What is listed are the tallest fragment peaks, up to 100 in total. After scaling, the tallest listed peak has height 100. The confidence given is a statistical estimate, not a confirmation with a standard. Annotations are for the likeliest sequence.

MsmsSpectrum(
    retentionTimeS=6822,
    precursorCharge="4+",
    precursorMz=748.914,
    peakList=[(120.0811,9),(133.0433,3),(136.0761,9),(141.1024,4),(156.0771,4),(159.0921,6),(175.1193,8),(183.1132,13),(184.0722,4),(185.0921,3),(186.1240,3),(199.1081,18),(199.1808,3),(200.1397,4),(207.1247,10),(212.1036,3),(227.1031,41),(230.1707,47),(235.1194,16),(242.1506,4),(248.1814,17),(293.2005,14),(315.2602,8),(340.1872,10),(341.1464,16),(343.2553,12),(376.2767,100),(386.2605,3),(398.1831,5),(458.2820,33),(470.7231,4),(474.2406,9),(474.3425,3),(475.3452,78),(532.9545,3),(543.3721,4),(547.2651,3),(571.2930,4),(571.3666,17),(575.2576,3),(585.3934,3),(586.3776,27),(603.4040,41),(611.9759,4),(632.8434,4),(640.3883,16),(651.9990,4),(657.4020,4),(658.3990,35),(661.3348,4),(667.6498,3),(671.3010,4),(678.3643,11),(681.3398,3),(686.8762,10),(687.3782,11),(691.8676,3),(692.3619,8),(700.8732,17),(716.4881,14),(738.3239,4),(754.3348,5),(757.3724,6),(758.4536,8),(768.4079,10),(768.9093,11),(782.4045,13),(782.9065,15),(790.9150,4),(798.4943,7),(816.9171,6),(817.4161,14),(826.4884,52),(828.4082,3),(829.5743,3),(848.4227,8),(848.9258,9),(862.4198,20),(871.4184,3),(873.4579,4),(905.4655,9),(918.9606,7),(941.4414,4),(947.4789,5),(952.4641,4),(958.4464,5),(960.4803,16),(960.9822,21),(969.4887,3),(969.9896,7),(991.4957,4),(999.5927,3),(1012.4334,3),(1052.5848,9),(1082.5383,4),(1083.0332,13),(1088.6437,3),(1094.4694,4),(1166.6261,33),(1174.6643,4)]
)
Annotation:
376.2767 y1
475.3452 y2
603.4040 y3
716.4881 y4
829.5743 y5
343.2553 b1
458.2820 b2
571.3666 b3
658.3990 b4
826.4884 b6
1052.5848 b8
1166.6261 b9
700.8732 b11^2
782.4045 b12^2
862.4198 b13^2
918.9606 b14^2
969.4887 b15^2
1082.5383 b17^2
585.3934 y3-H2O
586.3776 y3-NH3
640.3883 b4-H2O
691.8676 b11-H2O^2
692.3619 b11-NH3^2
960.4803 b15-H2O^2
960.9822 b15-NH3^2
315.2602 a1
543.3721 a3
798.4943 a6
185.0921 int(SP)
199.1081 int(TP)
207.1247 int(PH-CO)
212.1036 int(NP)
227.1031 int(PE)
235.1194 int(PH)
242.1506 int(LQ)
340.1872 int(PEL)
341.1464 int(PEN)
398.1831 int(PHY)
575.2576 int(PENPH)
671.3010 int(PHYC(cam)L)
738.3239 int(PENPHY)
133.0433 Imm-C(cam)
136.0761 Imm-Y
230.1707 whole tag
782.9065 b12^2 13C
969.9896 b15^2 13C
Likeliest peptide: (tmt)-IDISPAPENPHYC(cam)LTPELLQVK(tmt) (prob. 99%)
Molecular formula: C130[13C]8H220N30[15N]2O39S; Theoretical neutral mass: 2991.6145 Da; Share of listed intensity explained: 72%; Bonds covered: 17 of 21; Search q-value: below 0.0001; Taxon: Mus musculus; Precursor neutral mass: 2991.627 Da; Residues the ladder does not order: P5-A6, P7-E8, P10-H11, P16-E17
Apparently also in the isolation window: (tmt)-EDPWNSISSGALTGAVLAAR [z=3] - y1 175.1193, b2 474.2406, b3 571.2930, y7 657.4020, b4 757.3724, y8 758.4536, b5 871.4184, b6 958.4464, y11 999.5927

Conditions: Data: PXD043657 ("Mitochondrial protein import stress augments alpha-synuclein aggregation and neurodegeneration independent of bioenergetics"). Source organism: Mus musculus. Conditions of this sample: material: spinal cord, Triton X-100 insoluble fraction; extract: 0.5% Triton X-100 insoluble fraction. The digestion used trypsin. Acquisition instrument: Orbitrap Fusion Lumos.